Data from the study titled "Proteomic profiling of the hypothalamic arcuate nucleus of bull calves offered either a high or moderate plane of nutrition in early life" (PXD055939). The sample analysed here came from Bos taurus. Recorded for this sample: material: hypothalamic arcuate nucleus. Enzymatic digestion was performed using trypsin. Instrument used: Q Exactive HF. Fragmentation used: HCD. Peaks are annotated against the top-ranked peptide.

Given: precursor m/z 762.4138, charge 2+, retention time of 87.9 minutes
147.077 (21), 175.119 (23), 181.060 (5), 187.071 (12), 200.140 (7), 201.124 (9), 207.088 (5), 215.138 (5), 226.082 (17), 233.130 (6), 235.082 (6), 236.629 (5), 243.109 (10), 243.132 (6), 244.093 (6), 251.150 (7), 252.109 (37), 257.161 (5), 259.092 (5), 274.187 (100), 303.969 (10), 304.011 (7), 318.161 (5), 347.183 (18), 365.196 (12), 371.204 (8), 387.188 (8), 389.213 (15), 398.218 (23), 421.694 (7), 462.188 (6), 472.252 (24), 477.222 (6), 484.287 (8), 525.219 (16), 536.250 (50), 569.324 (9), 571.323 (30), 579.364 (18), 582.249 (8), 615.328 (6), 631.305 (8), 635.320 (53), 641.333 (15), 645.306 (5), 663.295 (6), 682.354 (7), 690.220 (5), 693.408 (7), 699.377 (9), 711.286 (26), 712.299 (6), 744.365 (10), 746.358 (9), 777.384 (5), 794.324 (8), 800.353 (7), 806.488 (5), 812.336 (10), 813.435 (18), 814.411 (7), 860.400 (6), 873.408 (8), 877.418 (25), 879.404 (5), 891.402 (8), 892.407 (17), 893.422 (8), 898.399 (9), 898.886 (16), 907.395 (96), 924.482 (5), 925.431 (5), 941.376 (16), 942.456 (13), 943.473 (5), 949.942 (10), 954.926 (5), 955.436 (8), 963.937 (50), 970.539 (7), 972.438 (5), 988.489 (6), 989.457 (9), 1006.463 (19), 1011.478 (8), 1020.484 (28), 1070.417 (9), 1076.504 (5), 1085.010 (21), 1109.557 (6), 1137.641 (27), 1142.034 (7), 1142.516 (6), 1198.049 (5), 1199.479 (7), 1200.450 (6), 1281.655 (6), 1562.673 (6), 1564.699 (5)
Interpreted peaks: 1137.641 is y(10) | 175.119 is y(1) | 579.364 is y(5) | 187.071 is b(2) | 569.324 is y(10)^2+ | 387.188 is b(4) | 693.408 is y(6) | 806.488 is y(7)
Hits:
#1 GELSPSFLNPPLPR: 0.90
Modifications: none; Molecular formula: C70H110N18O20; Theoretical neutral mass: 1522.8144 Da; Mass error: -0.9 ppm; Share of listed intensity explained: 8%; Backbone bonds with an ion: 6 of 13; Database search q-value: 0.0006; Source protein: Microtubule associated protein 1A (MAP1A, A0A3Q1M9Z4); Species: Bos taurus; Neutral mass: 1522.813 Da; Stretches of unproven order: G1-E2, L3-S4, P5-F7, P10-P13